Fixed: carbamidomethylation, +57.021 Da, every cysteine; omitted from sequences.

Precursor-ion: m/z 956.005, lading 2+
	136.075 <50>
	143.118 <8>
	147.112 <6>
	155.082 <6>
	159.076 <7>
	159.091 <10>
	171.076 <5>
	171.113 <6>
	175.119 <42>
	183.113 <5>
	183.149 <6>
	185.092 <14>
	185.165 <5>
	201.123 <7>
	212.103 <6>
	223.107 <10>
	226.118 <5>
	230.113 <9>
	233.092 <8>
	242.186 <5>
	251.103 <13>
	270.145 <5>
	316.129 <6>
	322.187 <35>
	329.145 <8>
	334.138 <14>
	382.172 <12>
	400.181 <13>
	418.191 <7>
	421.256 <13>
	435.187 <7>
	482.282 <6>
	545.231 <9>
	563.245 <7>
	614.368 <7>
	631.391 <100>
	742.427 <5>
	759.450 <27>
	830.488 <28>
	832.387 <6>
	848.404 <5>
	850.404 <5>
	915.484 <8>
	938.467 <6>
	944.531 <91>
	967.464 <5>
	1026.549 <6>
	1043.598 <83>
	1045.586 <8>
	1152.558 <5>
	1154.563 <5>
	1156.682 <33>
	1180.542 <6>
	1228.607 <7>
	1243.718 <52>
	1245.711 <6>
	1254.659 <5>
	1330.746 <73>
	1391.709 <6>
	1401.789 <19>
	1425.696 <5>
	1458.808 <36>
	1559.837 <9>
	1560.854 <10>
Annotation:
| m/z | ion |
|---|---|
| 175.12 | y1 |
| 322.19 | y2 |
| 421.26 | y3 |
| 631.39 | y5 |
| 759.45 | y6 |
| 830.49 | y7 |
| 944.53 | y8 |
| 1043.60 | y9 |
| 1156.68 | y10 |
| 1243.72 | y11 |
| 1330.75 | y12 |
| 1401.79 | y13 |
| 1458.81 | y14 |
| 251.10 | b2 |
| 967.46 | b10 |
| 1152.56 | b12 |
| 614.37 | y5-NH3 |
| 742.43 | y6-NH3 |
| 233.09 | b2-H2O |
| 334.14 | b3-H2O |
| 435.19 | b4-H2O |
| 563.25 | b6-H2O |
| 223.11 | a2 |
| 159.08 | int TG |
| 183.11 | int SL-H2O |
| 201.12 | int SL |
| 212.10 | int TGA-H2O |
| 226.12 | int QP |
| 230.11 | int TGA |
| 136.08 | immonium Y |
Best candidate: YSTTGASSLVNAQPLVFR [almost certain]
PTMs: none; Theoretical neutral mass: 1909.9898 Da; Matched intensity: 77%; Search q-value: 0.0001; Order not fixed by the main ion series: Y1-S2, P14-L15

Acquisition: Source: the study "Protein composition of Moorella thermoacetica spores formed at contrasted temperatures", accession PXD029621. Sample origin: Moorella thermoacetica ATCC 39073. Experimental condition: strain: ATCC 39073; material: spores; treatment: sporulation at 55 °C; medium: meat liver agar; extract: total spore protein extract. enzyme=trypsin. Spectra were recorded on Exactive Plus using HCD fragmentation.